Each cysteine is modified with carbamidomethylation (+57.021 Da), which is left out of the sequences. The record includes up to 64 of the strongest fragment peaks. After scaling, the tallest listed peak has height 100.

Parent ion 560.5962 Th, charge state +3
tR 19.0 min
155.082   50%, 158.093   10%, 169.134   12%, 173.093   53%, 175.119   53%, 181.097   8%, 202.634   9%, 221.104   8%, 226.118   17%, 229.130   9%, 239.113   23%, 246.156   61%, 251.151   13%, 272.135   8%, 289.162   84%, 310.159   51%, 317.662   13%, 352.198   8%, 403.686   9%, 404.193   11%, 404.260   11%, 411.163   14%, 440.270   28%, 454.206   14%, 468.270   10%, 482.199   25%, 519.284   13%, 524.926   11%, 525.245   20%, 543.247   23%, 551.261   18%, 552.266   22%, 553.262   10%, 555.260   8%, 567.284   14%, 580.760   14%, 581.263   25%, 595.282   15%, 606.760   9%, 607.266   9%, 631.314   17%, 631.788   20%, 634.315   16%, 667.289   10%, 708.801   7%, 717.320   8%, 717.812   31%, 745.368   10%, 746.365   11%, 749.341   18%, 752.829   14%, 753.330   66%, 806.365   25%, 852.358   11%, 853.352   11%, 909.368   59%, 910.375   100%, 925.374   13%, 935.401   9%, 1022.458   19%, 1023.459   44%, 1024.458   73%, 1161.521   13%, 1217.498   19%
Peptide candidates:
* K[+226.0776]IYNEGDDDTKR (90%)
PTMs: biotinylation on K1; Molecular formula: C70H110N20O26S; Theoretical neutral mass: 1678.7621 Da; Explained intensity: 23%; Measured neutral mass: 1678.767 Da; Stretches of unproven order: K1-I2, Y3-N4, T10-K11
Fragment ions:
mz,ion
175.12,y(1)
404.26,y(3)
202.63,y(3)++
519.28,y(4)
634.32,y(5)
317.66,y(5)++
749.34,y(6)
806.37,y(7)
403.69,y(7)++
935.40,y(8)
606.76,y(10)++
468.27,b(2)
745.37,b(4)
753.33,b(11)++
158.09,y(1)-NH3
226.12,b(2)-NH3++
440.27,a(2)
607.27,y(10)++ 13C

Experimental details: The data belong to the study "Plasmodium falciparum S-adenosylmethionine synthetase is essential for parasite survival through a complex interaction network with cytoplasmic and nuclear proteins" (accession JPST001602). Experimental condition: organism: Plasmodium falciparum; strain: NF54; extract: streptavidin pull-down of biotinylated proteins; method: nanoLC-MS/MS Orbitrap Exploris 480 DDA positive mode. Enzyme used for proteolysis: trypsin. Note that fragmentation was by HCD.